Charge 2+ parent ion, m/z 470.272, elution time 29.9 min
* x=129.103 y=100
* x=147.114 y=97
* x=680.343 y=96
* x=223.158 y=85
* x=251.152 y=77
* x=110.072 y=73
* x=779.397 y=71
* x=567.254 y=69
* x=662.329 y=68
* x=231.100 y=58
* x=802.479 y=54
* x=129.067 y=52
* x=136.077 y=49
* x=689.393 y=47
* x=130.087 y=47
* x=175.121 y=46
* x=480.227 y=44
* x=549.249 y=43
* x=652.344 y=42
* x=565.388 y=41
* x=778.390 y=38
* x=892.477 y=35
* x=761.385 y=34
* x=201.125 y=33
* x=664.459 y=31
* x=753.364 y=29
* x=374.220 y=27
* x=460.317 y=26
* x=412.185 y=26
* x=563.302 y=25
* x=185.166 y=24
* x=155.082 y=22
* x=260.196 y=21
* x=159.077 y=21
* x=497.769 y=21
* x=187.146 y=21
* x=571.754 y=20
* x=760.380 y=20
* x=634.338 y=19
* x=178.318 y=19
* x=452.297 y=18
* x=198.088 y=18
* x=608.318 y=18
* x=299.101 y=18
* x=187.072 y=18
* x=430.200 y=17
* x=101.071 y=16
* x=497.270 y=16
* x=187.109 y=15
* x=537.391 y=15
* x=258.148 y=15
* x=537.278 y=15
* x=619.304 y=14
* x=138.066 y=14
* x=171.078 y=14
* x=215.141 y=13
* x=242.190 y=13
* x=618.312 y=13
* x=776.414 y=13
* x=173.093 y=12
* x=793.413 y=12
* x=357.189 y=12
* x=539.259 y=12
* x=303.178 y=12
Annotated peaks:
147.114: y1 +K
260.196: y2 +I
460.317: y4 +SL
689.393: y6 +ND
802.479: y7 +L
251.152: b2 +HL
480.227: b4 +ND
567.254: b5 +S
680.343: b6 +L
793.413: b7 +I
129.103: y1-H2O
130.087: y1-NH3
242.190: y2-H2O
549.249: b5-H2O
662.329: b6-H2O
776.414: b7-NH3
223.158: a2
539.259: a5
652.344: a6
201.125: int SL
430.200: int LNDS
110.072: imm. H
Proposed sequence: HLNDSLIK
Estimated probability: 99%
Lower-ranked matches: none close
Mods: none | Elemental formula: C41H70N12O13 | Calculated monoisotopic mass: 938.5185 Da | Explained intensity: 51% | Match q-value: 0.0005 | Precursor neutral mass: 938.529 Da | Stretches of unproven order: N3-D4

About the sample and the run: Proteins were subjected to digestion with trypsin. Instrument = Orbitrap Fusion Lumos; fragmentation = HCD.